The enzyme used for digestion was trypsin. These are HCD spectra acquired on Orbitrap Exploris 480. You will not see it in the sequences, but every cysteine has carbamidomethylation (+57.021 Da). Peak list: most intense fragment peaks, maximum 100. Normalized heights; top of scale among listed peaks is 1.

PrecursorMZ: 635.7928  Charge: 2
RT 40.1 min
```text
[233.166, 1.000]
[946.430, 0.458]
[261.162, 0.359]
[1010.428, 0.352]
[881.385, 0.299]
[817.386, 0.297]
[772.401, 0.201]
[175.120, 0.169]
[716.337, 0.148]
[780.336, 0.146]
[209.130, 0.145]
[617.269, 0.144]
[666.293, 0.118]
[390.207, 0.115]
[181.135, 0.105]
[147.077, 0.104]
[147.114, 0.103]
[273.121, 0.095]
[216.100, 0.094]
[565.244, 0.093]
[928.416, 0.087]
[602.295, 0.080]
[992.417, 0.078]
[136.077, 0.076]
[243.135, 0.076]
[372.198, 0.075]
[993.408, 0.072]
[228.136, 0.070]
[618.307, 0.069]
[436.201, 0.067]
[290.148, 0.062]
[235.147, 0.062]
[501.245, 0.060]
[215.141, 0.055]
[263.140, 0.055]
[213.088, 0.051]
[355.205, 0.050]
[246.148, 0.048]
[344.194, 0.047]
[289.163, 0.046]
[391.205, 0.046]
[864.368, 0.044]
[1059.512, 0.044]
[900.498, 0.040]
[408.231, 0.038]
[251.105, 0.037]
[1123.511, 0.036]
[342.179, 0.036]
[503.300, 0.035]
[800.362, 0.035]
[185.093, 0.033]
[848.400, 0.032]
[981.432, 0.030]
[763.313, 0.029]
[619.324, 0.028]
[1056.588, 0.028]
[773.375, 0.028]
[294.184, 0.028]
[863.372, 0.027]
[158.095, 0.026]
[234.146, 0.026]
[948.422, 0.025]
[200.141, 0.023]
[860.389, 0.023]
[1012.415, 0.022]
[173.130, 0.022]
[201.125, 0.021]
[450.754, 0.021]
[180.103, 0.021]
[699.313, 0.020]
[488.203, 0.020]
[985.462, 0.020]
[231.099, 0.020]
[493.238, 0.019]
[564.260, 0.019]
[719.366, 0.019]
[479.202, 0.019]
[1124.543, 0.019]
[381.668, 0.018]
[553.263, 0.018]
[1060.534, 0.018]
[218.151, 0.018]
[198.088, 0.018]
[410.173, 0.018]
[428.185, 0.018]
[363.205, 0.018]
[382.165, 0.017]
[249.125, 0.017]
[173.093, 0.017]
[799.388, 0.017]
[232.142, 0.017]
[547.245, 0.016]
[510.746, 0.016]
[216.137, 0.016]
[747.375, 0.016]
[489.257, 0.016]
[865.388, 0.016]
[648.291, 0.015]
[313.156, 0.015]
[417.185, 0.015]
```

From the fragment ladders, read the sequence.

With a charge of 2+, the precursor at m/z 635.7928 amounts to 1269.571 Da as a neutral molecule.

y ions: C-terminus first, starting mass water plus a proton (19.018):
y1 175.120: +156.102 = R
y2 289.163: +114.043 = N
y3 436.201: +147.038 = M(+15.99)
y4 565.244: +129.043 = E
y5 666.293: +101.049 = T
y6 780.336: +114.043 = N
y7 881.385: +101.049 = T
y8 1010.428: +129.043 = E
y9 1123.511: +113.083 = L/I
End of the y ladder to MH+: 147.07 = F

We read the b series from the N-terminus, starting from a proton (1.007):
b2 261.162: +260.155 = tentatively F + L/I, order unknown
b3 390.207: +129.045 = E

The spectrum is assigned to FLETNTEM[Oxidation]NR, calculated mass 1269.566 Da. Telling L from I takes more than these masses.

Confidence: 99%
What each peak is:
ion	m/z
y1	175.120
y2	289.163
y3	436.201
y4	565.244
y5	666.293
y6	780.336
y7	881.385
y8	1010.428
y9	1123.511
b2	261.162
b3	390.207
y1-17	158.095
y4-64	501.245
y5-64	602.295
y6-64	716.337
y6-17	763.313
y6-18(2+)	381.668
y7-18	863.372
y8-64	946.430
y8-18	992.417
y8-17	993.408
y9-64	1059.512
b3-18	372.198
b7-18	817.386
a2	233.166
internal TN-18	198.088
internal ET-18	213.088
internal LE-28	215.141
internal TN	216.100
internal ET	231.099
internal LE	243.135